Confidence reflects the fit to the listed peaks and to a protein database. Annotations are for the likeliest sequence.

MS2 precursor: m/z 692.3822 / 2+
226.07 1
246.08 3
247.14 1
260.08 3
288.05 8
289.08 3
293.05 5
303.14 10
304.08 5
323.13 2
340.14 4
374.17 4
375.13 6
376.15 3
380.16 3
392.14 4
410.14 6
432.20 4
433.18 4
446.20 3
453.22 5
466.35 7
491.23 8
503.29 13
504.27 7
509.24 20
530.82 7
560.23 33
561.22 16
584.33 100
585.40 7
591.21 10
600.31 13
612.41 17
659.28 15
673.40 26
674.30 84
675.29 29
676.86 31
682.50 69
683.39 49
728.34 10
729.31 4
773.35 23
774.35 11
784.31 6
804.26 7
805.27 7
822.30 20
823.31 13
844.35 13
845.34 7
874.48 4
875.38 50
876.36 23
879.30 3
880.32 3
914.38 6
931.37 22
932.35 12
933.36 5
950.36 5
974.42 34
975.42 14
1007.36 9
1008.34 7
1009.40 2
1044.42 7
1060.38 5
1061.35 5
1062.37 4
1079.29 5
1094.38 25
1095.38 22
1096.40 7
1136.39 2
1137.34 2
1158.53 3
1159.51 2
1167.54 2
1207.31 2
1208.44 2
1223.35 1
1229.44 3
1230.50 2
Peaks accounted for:
ion	m/z
y2	226.07
a3	246.08
y3-17	323.13
y3	340.14
b4-18	392.14
b4	410.14
y4	453.22
b5-18	491.23
b5	509.24
y10(2+)	584.33
y5	600.31
y6	728.34
y6 iso1	729.31
b7	784.31
y7	875.38
y7 iso1	876.36
b8-17	914.38
b8	931.37
b8 iso1	932.35
y8	974.42
y8 iso1	975.42
b9	1044.42
b10	1158.53
b10 iso1	1159.51
b11	1229.44
b11 iso1	1230.50
Putative IDs:
1) TDGK(+8)VFQFLNAK(+8) | 99%
Formula: C51[13C]12H98N12[15N]4O18
Theoretical neutral mass: 1382.7529 Da
Intensity explained: 34%
Cleavages seen: 9 of 11
Species: Homo sapiens

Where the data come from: The sample comes from Homo sapiens. SILAC-labelled 293T cells transfected with tagged constructs; streptavidin affinity purification; pooled samples on SDS-PAGE, in-gel trypsin digestion; nanoLC C18 reversed phase, Orbitrap Velos Pro, data-dependent Top20 CID. Sample details: strain: 293T; material: cell lysate; extract: streptavidin affinity purification. Protease used: trypsin. Instrument: LTQ Orbitrap Velos. Fragment masses are of low resolution, good to about 0.5 m/z.